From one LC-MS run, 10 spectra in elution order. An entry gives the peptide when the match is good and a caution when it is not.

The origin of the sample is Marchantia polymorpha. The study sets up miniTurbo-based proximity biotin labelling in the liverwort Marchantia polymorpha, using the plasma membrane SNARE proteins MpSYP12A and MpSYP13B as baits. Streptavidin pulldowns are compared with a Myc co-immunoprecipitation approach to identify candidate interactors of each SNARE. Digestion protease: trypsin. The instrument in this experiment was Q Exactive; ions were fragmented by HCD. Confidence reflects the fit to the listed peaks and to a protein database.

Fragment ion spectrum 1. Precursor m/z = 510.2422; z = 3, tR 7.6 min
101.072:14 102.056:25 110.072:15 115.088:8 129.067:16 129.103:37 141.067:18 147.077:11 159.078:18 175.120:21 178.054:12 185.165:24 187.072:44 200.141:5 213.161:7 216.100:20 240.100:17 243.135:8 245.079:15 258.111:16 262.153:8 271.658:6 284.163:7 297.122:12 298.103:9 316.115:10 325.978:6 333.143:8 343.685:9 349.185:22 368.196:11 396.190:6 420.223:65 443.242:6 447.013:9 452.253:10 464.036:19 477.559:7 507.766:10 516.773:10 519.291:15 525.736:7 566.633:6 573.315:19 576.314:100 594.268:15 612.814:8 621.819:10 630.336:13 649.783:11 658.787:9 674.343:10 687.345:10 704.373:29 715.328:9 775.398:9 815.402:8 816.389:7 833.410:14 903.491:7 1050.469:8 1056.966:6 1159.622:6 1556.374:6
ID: VLEHC(+57.02)TDDQKQR
Probability: 0.65
Peaks accounted for:
E immonium	102.06
a(2)	185.17
y(1)	175.12
H immonium	110.07
y(9) 2+	594.27
Q immonium	101.07
y(10)-H2O 2+	649.78
y(10) 2+	658.79
y(11) 2+	715.33
y(8)	1050.47
b(2)	213.16
y(8) 2+	525.74
y(4)-NH3 2+	271.66

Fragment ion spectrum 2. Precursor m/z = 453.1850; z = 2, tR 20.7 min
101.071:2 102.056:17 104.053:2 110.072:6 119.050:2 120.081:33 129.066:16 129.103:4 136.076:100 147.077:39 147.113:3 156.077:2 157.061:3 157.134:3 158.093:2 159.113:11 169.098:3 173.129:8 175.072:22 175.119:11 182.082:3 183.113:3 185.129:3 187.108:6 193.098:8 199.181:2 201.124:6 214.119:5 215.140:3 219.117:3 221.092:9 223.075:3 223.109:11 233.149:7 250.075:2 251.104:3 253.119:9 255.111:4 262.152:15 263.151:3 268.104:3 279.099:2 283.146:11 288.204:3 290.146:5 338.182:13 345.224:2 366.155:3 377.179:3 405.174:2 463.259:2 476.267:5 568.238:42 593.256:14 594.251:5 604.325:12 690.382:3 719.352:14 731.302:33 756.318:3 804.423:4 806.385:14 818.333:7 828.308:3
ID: SSYDDRY
Probability: 0.75
Peaks accounted for:
Y immonium	136.08
y(4)	568.24
a(2)	147.08
y(5)	731.30
b(2)	175.07
y(2)	338.18
internal SY-CO	223.11
y(6)	818.33
internal SY	251.10
y(1)	182.08
y(5) 2+	366.16
b(2)-H2O	157.06
internal YD	279.10

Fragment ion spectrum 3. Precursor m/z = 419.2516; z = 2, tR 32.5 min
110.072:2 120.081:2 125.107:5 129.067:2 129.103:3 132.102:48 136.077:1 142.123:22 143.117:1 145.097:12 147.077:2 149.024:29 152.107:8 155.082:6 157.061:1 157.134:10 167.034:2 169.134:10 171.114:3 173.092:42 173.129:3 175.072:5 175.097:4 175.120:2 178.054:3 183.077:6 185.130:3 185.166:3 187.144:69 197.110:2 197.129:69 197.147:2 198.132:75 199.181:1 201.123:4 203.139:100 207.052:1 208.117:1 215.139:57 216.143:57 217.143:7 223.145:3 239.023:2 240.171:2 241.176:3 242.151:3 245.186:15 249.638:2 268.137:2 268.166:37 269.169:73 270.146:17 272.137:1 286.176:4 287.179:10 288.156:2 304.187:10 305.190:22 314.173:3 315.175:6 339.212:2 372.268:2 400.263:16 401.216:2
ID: unknown

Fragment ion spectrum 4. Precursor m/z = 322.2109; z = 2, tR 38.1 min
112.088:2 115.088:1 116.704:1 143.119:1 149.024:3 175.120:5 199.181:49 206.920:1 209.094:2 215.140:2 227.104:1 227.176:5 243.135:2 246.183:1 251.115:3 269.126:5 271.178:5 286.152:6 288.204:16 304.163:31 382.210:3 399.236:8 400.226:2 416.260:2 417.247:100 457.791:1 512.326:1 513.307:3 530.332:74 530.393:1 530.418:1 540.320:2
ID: no peptide assigned

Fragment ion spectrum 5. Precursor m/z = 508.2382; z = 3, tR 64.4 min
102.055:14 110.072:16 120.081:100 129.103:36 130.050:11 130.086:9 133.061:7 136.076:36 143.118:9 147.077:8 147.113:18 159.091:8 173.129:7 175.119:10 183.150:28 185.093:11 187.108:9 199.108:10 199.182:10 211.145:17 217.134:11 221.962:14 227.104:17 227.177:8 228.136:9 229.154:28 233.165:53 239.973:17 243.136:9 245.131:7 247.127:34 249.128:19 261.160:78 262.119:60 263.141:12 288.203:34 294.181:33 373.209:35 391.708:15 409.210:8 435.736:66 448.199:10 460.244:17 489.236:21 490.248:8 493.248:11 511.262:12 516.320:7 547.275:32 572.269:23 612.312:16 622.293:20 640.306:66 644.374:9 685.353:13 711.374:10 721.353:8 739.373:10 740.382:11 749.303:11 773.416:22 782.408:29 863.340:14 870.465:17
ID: YFHWDNLSSPEK
Probability: 0.95
Mods: none; Chemical formula: C71H95N17O21; Calculated mass: 1521.6888 Da; Precursor error: +2.6 ppm; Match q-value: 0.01
Peaks accounted for:
F immonium	120.08
Y immonium	136.08
y(1)-H2O	129.10
y(3)	373.21
y(5)	547.28
y(1)	147.11
y(4)	460.24
H immonium	110.07
E immonium	102.06
b(5)	749.30
b(3)	448.20
y(1)-NH3	130.09
y(3) 2+	187.11
W immonium	159.09

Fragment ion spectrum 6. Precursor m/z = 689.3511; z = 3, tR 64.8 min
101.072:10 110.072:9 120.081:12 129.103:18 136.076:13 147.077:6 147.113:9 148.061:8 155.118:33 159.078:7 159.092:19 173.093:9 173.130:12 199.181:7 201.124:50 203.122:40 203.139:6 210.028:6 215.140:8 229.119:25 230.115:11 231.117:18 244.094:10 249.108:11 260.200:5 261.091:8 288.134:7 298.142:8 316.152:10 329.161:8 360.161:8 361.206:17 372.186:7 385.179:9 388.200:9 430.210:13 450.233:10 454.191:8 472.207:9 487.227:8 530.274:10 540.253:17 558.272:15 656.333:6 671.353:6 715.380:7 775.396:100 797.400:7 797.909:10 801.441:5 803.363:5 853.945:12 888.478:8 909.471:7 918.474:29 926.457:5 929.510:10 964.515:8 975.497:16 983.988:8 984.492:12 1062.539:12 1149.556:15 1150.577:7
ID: VMELEDEKKYINDAQIK
Probability: 0.90
Mods: none; Chemical formula: C90H148N22O31S; Calculated mass: 2065.0402 Da; Precursor error: -4.2 ppm; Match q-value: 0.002; Organism: Marchantia polymorpha
Peaks accounted for:
a(2)	203.12
y(15) 2+	918.47
b(2)	231.12
y(1)-H2O	129.10
y(16)-NH3 2+	975.50
Y immonium	136.08
y(16) 2+ 13C	984.49
y(14) 2+	853.95
Q immonium	101.07
y(1)	147.11
b(3)	360.16
y(16) 2+	983.99
y(8)	964.52
y(13) 2+	797.40
y(15)-H2O 2+	909.47
y(16) 3+	656.33
y(7)	801.44
y(2)	260.20

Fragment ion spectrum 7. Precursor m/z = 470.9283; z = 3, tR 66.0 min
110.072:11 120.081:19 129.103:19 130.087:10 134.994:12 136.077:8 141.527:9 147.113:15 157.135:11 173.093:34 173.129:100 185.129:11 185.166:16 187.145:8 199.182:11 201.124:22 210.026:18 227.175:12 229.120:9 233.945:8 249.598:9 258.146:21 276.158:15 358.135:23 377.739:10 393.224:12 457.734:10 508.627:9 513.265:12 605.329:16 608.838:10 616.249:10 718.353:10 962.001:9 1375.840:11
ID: no confident match

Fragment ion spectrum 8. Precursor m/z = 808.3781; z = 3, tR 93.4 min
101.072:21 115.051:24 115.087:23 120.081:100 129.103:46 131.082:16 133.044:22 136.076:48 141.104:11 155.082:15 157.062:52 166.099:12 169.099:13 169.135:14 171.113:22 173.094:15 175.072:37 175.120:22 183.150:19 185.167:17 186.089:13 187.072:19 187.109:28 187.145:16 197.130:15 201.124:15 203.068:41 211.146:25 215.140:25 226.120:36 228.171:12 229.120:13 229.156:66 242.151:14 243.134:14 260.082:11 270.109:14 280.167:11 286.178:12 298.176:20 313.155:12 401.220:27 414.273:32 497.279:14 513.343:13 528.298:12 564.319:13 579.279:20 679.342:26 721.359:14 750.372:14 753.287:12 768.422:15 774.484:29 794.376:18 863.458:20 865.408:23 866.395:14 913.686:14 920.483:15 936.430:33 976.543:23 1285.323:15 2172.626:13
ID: not identified

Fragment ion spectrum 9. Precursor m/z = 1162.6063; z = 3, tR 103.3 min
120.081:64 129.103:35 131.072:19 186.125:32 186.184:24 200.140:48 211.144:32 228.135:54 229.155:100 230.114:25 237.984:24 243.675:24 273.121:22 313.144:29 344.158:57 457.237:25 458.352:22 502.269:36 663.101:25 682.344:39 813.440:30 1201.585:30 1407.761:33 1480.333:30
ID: no reliable match

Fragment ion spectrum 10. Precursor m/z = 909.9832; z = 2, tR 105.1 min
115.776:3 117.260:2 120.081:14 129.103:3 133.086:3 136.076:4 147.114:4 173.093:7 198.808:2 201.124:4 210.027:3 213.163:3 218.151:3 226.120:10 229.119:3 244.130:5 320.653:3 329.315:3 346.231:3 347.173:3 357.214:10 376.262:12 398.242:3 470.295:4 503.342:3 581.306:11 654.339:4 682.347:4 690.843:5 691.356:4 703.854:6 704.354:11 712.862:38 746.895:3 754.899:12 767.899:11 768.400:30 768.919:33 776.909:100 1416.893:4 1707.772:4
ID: unknown